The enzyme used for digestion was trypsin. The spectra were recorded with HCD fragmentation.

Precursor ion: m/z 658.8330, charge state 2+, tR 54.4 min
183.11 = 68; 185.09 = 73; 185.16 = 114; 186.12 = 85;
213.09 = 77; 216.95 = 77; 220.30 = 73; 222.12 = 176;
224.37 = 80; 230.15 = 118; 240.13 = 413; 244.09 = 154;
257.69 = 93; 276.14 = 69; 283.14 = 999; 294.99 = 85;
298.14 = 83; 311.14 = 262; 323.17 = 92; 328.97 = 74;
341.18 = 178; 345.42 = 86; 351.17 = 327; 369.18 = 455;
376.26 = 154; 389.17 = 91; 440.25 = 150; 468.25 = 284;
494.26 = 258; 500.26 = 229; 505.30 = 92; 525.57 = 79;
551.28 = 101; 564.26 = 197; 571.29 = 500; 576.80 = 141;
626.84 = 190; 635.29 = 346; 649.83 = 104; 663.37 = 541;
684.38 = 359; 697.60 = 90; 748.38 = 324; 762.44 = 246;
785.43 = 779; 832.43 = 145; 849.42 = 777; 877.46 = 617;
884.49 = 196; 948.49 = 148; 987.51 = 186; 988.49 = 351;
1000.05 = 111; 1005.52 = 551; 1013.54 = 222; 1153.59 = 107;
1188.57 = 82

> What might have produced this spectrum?
(-17.03)-QKEVTLANQM(+15.99)R
Match confidence: 90%

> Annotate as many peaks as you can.
222.12: b2-H2O
240.13: b2
341.18: a3
351.17: b3-H2O
369.18: b3
440.25: a4
468.25: b4
500.26: y4-CH4SO
551.28: b5-H2O
564.26: y4
571.29: y5-CH4SO
626.84: prec-CH4SO(2+)
635.29: y5
649.83: prec-H2O(2+)
684.38: y6-CH4SO
748.38: y6
785.43: y7-CH4SO
849.42: y7
884.49: y8-CH4SO
948.49: y8
1013.54: y9-CH4SO
Another precursor seems to contribute: YFQDVSAETKK (2+), giving b2 311.14, y3 376.26, y4 505.30, y6 663.37, y7 762.44, y8 877.46, y9 1005.52